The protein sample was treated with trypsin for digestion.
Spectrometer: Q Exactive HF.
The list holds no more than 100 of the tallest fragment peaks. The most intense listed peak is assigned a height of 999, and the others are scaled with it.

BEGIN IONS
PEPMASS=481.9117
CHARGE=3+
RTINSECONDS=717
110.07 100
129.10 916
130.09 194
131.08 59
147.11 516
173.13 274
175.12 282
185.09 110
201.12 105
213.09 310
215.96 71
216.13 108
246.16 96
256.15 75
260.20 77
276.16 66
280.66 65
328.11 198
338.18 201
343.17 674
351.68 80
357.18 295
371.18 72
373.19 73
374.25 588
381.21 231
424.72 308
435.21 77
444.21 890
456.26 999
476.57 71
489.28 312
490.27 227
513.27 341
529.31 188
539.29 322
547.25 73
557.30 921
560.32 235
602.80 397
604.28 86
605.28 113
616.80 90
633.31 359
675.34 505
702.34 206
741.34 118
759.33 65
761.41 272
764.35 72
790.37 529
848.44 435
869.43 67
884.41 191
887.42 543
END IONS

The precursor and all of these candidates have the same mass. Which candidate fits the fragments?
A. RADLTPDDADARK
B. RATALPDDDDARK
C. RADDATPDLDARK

RADLTPDDADARK, option A. The b and y ions that match come to 14 for A, 3 for B and 4 for C.

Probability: 0.99
Peak identities: y1-H2O 129.10 | y1-NH3 130.09 | y1 147.11 | PD-CO internal 185.09 | PD internal 213.09 | y5++ 280.66 | PDD internal 328.11 | y6++ 338.18 | b3 343.17 | y3 374.25 | y8-H2O++ 435.21 | y8++ 444.21 | b4 456.26 | y4 489.28 | a5 529.31 | b5-H2O 539.29 | b5 557.30 | y5 560.32 | y6 675.34 | y7 790.37 | b8 884.41 | y8 887.42